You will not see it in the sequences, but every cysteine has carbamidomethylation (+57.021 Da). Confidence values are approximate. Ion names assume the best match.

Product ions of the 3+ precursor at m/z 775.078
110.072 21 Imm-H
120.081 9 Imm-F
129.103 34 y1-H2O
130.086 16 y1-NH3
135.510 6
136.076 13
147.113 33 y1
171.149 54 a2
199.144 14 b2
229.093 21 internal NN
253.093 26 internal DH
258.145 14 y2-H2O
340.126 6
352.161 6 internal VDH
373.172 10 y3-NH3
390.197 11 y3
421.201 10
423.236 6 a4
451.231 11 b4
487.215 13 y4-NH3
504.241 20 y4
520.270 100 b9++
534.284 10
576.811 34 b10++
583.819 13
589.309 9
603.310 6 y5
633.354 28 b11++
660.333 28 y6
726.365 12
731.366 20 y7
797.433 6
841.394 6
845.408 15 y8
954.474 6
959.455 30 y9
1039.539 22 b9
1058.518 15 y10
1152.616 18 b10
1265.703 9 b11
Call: VVDHFGRLDILVNNAGVNNEK
Probability correct: 99%
Chemical formula: C101H163N31O32
Theoretical neutral mass: 2322.2080 Da
Matched intensity: 87%
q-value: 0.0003
Protein: 15-hydroxyprostaglandin dehydrogenase [NAD(+)] (Hpgd, Q8VCC1)
Measured neutral mass: 2322.212 Da
Stretches of unproven order: D3-H4, F5-D9, N19-E20

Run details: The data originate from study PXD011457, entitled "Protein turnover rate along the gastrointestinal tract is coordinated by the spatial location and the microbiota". Biological source: Mus musculus. The study measures protein turnover and expression of intestinal epithelial cell proteins in mice by in vivo stable isotope labelling over time. Five intestinal segments are compared, and germ-free mice are compared with conventionally raised mice. Sample conditions: fraction: SAX fraction pH 3. The peptides come from proteins digested with trypsin. Fragmentation: HCD.